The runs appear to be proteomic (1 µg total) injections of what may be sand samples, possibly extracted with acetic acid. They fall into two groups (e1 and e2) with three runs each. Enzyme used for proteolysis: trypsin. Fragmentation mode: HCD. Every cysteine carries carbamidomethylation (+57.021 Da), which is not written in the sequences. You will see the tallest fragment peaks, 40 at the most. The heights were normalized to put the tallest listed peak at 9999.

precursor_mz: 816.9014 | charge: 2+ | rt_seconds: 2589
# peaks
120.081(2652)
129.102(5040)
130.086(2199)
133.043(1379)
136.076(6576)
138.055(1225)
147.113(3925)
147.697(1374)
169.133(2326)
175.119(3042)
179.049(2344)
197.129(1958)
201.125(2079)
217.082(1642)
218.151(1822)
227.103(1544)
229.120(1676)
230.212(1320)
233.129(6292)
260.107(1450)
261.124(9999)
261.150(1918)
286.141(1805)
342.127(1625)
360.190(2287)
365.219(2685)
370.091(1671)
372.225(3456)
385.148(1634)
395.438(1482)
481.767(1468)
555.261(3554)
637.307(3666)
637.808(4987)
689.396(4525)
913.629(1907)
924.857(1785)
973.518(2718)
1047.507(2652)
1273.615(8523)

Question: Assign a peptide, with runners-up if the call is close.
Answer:
* YPVPEDQDGPVAFAK [99%]

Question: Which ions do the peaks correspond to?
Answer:
120.081	Imm-F
129.102	y1-H2O
130.086	y1-NH3
136.076	Imm-Y
147.113	y1
169.133	internal PV-CO
197.129	internal PV
201.125	y2-NH3
218.151	y2
227.103	internal PE
233.129	a2
261.124	b2
360.190	b3
365.219	y3
637.307	y12 2+
637.808	y12 2+ isotope
689.396	y7
1047.507	y10
1273.615	y12

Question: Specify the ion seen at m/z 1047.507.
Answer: Ion: y10. m/z: 1047.507. Corresponds to the last 10 residues (DQDGPVAFAK), charge 1+.

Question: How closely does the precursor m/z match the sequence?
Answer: Expected m/z 816.8988; deviation +3.1 ppm.

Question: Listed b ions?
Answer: b2 and b3.